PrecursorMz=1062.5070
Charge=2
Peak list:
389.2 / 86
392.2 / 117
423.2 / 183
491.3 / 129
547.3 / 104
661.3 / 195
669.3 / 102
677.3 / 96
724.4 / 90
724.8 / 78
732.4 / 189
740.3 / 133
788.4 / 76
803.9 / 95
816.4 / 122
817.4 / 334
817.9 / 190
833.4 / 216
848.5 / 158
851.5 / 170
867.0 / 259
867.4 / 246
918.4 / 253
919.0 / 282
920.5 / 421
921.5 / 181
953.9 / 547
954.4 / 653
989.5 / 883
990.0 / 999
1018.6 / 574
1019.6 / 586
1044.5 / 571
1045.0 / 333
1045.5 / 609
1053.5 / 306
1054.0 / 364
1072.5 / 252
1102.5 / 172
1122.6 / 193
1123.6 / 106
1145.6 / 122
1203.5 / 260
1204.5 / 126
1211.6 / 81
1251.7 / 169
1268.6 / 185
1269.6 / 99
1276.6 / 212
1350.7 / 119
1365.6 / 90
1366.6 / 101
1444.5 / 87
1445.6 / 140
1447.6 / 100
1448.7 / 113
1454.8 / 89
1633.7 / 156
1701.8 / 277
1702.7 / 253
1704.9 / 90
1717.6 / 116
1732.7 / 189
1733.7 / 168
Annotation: 392.2 y4, 491.3 y5 +V, 677.3 y6 +W, 848.5 y8 +GN, 1211.6 y11 +YSL, 1268.6 y12 +G, 1701.8 y15 +NYR, 851.5 y15++, 423.2 b4, 1276.6 b11, 1447.6 b13 +GN, 724.4 b13++, 1633.7 b14 +W, 817.4 b14++, 1732.7 b15 +V, 867.0 b15++, 918.4 b16++ +C, 954.4 b17++ +A, 989.5 b18++ +A, 1251.7 y12-NH3, 1145.6 b10-H2O, 1704.9 a15, 1053.5 parent-H2O++, 1269.6 y12 isotope, 1448.7 b13 isotope, 1702.7 y15 isotope, 1733.7 b15 isotope
ID: HGLDNYRGYSLGNWVCAAK - almost certain, 99%
Formula: C94H138N28O27S | Calculated monoisotopic mass: 2123.0007 Da | Error: -0.6 ppm | Intensity explained: 39% | Bonds covered: 10 of 18 | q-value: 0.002 | Protein match: Lysozyme C (LYZ, P00698)

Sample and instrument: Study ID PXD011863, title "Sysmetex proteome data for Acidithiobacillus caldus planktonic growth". The biological material was derived from Acidithiobacillus caldus. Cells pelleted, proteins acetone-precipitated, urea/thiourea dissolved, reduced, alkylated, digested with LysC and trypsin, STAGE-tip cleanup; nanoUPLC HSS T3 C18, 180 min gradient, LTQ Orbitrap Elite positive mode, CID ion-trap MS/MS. Experimental condition: material: planktonic cells. Digest: trypsin. For these measurements the instrument was LTQ Orbitrap Elite. Low-resolution MS/MS; allow 0.5 m/z on fragment masses.